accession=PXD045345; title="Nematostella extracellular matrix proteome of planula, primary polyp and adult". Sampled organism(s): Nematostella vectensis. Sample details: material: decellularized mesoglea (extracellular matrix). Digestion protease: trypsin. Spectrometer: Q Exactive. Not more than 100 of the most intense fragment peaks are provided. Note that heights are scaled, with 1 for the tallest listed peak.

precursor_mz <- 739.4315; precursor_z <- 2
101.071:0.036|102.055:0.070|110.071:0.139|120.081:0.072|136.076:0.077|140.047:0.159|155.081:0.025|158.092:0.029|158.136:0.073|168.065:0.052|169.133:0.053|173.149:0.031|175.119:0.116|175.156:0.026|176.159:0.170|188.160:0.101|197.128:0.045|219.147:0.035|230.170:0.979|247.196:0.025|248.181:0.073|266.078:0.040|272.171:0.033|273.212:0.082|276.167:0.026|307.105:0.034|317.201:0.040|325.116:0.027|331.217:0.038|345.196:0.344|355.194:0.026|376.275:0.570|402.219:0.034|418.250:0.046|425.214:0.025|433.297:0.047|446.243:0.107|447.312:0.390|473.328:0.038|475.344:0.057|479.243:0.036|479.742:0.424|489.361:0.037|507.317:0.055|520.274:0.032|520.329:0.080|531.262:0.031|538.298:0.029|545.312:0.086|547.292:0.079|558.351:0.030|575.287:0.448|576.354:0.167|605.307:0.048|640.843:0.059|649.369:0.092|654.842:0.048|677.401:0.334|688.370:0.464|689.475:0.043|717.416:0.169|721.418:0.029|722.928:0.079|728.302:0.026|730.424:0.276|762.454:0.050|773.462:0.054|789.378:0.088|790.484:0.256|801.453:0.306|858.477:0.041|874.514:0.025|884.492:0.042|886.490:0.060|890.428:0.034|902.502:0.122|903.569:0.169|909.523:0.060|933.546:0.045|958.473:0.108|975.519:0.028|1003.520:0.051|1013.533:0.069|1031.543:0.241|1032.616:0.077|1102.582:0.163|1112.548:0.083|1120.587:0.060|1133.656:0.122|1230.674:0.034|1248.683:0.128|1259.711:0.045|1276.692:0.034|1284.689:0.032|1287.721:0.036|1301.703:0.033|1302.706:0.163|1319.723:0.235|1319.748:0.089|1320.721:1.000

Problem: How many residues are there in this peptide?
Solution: A total of 9 residues.

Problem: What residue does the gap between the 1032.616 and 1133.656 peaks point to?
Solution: That is a gap of 101.040, so it matches threonine (T) (residue mass 101.048).

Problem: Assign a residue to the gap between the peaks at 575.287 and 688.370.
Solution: Gap of 113.083 observed, consistent with residue mass 113.084 for leucine or isoleucine (L/I).

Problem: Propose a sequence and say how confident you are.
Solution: [+229.1629]-DTELLTEAK[+229.1629]
ID confidence: firm, 99%

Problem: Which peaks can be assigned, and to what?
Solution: 376.275 y1 | 447.312 y2 | 576.354 y3 | 677.401 y4 | 790.484 y5 | 903.569 y6 | 1032.616 y7 | 1133.656 y8 | 345.196 b1 | 446.243 b2 | 575.287 b3 | 688.370 b4 | 801.453 b5 | 902.502 b6 | 1031.543 b7 | 1102.582 b8 | 773.462 y5-NH3 | 884.492 b6-H2O | 1013.533 b7-H2O | 317.201 a1 | 418.250 a2 | 547.292 a3 | 730.424 precursor-H2O²⁺ | 102.055 immonium E | 230.170 cleaved tag